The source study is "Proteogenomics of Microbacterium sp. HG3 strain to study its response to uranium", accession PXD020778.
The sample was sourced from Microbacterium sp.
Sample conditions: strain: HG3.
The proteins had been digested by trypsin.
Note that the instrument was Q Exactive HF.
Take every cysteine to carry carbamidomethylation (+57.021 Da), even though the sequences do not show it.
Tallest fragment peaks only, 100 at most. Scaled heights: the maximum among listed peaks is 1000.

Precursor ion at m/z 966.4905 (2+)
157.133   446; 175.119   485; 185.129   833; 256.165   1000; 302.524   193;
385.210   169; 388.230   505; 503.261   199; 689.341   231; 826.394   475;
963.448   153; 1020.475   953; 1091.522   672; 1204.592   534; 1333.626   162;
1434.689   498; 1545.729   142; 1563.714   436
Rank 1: AIALETELAGHHWDNVR
Probability: 0.99
Modifications: none
Chemical formula: C85H130N26O26
Calculated mass: 1930.9650 Da
Precursor mass error: +0.8 ppm
Bonds covered: 14 of 16
Interpreted peaks:
157.133 a2
175.119 y1
185.129 b2
256.165 b3
388.230 y3
503.261 y4
689.341 y5
826.394 y6
963.448 y7
1020.475 y8
1091.522 y9
1204.592 y10
1333.626 y11
1434.689 y12
1545.729 y13-H2O
1563.714 y13